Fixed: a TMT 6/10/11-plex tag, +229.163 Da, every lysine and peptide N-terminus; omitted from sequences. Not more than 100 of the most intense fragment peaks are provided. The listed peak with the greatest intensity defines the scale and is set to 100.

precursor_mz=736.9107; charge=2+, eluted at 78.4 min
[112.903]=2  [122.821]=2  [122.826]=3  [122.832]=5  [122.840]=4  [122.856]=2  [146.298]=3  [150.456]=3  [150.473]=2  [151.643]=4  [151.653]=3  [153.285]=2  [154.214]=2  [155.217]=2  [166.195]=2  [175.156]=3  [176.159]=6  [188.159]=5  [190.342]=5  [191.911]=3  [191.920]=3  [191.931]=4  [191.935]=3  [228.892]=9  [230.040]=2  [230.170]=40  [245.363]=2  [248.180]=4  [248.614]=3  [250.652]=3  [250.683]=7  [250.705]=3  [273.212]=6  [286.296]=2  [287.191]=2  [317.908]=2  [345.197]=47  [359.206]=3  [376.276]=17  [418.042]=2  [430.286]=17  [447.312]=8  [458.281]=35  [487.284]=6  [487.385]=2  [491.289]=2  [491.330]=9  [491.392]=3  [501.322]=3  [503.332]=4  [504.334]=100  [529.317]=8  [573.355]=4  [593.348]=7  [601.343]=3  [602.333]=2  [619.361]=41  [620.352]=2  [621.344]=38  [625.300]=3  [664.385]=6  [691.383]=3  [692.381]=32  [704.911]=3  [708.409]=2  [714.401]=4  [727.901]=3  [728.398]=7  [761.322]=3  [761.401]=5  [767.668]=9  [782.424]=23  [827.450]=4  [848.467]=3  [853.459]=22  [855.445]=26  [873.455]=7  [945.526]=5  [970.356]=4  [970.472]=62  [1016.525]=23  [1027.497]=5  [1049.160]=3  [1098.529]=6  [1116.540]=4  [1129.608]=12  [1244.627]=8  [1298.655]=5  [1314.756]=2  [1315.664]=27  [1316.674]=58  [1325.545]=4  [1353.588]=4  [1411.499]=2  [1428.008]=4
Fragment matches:
376.28  y1 +K
447.31  y2 +A
504.33  y3 +G
345.20  b1 +D
458.28  b2 +I
621.34  b3 +Y
692.38  b4 +A
855.45  b5 +Y
430.29  a2
593.35  a3
664.39  a4
827.45  a5
727.90  p-H2O++
728.40  p-NH3++
230.17  cleaved tag
Sequences that fit:
1. DIYAYNGAK 99%
Mods: only the fixed ones | Theoretical neutral mass: 1471.8077 Da | Precursor mass error: -0.6 ppm | Explained intensity: 42% | Bond coverage: 8 of 8 | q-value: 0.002

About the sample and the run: In terms of species, the sample is from Lacticaseibacillus rhamnosus. Sample details: strain: BS-Pro-8 (KCTC 15876BP); material: bacterial vesicles (extracellular vesicles and cell-derived vesicles, pooled); method: TMT 6-plex, nano-LC C18, Orbitrap Exploris 480; tmt channels: extracellular vesicles and cell-derived vesicles. Digestion was done with trypsin. Fragmentation was carried out by HCD.